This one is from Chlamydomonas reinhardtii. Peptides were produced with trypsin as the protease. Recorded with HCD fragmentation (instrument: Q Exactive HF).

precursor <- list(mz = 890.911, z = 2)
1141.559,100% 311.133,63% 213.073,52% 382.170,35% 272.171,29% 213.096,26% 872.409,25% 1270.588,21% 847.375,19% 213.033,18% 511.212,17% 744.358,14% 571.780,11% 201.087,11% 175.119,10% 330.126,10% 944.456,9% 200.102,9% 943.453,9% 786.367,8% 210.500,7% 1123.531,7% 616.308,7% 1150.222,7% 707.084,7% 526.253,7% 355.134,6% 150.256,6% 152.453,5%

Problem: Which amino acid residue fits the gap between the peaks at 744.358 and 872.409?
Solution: Measured gap 128.051 versus residue mass 128.059: a match to glutamine (Q).

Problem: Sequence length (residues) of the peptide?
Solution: It contains 16 residues.

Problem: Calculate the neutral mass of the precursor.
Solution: M = (m/z − 1.00728) × 2 = 1779.807 Da.

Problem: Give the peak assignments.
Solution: 175.119 -> y1; 200.102 -> internal-AQ; 201.087 -> internal-AE; 272.171 -> y2; 311.133 -> b3; 330.126 -> internal-AEE; 382.170 -> b4; 511.212 -> b5; 616.308 -> y5; 744.358 -> y6; 872.409 -> y7; 943.453 -> y8; 944.456 -> y8 M+1; 1123.531 -> y10-H2O; 1141.559 -> y10; 1270.588 -> y11

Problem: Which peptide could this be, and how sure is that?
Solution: [Gln->pyro-Glu]-QAQAEEPTAQQQSEPR
Assignment confidence: 0.99